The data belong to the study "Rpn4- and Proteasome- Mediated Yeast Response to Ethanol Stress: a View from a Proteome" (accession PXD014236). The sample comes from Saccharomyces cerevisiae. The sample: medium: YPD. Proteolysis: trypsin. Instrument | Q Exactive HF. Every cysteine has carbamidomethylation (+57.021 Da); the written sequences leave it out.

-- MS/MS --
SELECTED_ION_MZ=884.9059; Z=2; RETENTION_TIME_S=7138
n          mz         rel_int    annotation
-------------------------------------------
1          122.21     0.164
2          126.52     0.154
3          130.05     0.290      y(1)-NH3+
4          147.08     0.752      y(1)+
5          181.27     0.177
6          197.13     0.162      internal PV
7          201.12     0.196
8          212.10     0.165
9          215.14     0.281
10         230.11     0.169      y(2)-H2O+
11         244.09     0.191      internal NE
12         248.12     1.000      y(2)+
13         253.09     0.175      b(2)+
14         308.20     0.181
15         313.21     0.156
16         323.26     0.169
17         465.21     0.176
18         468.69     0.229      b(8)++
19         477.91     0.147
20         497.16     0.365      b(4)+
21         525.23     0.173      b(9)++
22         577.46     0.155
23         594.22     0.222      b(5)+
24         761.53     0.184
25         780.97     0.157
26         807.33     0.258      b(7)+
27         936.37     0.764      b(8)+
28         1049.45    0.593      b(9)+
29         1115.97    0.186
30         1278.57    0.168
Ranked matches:
#1 HDEDPVNELVELMTQ - 0.99
Modified residues: none
Elemental formula: C74H117N19O29S
Calculated monoisotopic mass: 1767.7985 Da
Precursor error: -0.7 ppm
Backbone bonds with an ion: 8 of 14
Protein match: Vesicular-fusion protein SEC18 (SEC18, P18759)
Position in protein: 742-756
Measured neutral mass: 1767.797 Da
Order taken from the database: H1-D2, E3-D4, V6-N7, V10-M13